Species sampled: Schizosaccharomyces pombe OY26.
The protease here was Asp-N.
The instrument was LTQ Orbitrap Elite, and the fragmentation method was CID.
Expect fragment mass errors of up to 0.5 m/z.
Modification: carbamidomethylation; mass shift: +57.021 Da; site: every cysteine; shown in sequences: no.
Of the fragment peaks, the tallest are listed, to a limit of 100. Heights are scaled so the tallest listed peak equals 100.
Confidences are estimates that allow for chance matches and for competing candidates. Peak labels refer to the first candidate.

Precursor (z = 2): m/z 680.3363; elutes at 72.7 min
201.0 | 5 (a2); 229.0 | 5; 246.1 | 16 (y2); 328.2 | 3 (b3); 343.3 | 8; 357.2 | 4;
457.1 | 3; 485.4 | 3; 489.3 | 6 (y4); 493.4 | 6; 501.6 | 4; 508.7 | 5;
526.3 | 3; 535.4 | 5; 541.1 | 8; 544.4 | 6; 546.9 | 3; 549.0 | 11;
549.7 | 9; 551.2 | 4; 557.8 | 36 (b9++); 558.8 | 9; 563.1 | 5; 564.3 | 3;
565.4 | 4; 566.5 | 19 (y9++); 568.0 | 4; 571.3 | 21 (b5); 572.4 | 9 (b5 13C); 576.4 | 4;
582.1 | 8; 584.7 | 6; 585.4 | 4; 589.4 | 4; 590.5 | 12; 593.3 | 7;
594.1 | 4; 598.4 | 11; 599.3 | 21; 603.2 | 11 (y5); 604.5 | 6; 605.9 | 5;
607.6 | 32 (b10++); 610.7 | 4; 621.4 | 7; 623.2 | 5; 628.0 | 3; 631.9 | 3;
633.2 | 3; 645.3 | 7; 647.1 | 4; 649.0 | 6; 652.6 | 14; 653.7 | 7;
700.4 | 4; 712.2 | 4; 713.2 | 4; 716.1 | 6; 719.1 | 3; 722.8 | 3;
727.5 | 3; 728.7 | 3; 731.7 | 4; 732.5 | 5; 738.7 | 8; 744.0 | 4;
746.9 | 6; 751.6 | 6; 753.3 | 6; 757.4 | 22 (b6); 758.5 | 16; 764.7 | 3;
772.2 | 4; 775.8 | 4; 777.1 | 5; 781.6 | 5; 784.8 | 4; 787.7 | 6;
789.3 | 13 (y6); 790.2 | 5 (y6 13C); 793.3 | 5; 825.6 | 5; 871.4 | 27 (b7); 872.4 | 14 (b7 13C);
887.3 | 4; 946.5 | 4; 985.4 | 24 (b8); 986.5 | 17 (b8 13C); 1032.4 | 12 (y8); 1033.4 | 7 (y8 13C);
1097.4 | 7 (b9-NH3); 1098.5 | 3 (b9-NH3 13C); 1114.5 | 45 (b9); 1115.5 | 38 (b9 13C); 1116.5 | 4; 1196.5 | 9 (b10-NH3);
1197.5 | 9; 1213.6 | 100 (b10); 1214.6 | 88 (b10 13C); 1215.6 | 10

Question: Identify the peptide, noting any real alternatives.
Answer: DIVSRWNNEVQ, 0.99

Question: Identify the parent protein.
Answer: Probable coatomer subunit gamma (sec21, P87140), residues 169 to 179.

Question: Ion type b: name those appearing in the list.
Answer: b3, b5, b6, b7, b8, b9 and b10.

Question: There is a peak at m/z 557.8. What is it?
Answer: The signal at m/z 557.8 is annotated b9++: the first 9 residues (DIVSRWNNE), charge 2+.